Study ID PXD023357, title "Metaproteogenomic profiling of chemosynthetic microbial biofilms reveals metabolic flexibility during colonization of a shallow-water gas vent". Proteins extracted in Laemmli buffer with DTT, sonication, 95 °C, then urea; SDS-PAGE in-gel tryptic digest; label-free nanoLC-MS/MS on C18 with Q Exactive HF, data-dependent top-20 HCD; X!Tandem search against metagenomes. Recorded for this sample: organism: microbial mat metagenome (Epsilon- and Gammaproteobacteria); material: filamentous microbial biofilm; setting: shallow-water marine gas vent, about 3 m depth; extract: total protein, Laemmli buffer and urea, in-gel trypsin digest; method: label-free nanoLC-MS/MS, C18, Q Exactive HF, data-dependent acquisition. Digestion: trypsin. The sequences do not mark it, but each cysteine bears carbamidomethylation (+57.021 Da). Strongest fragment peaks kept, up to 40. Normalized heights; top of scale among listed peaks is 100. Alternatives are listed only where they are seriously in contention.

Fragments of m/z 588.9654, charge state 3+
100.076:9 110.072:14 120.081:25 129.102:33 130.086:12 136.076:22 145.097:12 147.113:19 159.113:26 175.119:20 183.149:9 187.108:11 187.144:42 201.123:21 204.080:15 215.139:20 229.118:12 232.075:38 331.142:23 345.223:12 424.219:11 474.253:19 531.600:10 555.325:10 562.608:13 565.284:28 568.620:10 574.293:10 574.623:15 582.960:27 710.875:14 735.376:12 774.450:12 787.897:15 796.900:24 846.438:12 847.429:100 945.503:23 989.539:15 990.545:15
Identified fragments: 175.119 y1 +R, 345.223 y3 +LG, 710.875 y13^2, 796.900 y15^2 +GD, 531.600 y15^3, 847.429 y16^2 +T, 565.284 y16^3, 555.325 y5-H2O, 787.897 y15-H2O^2, 145.097 a2, 582.960 precursor-H2O^3
Best match: ATGDSIKVPVGEEVLGR, carrying a calcium ion in place of two protons (+37.947 Da) at an undetermined site
Confidence in the match: 40%
Neutral mass: 1763.874 Da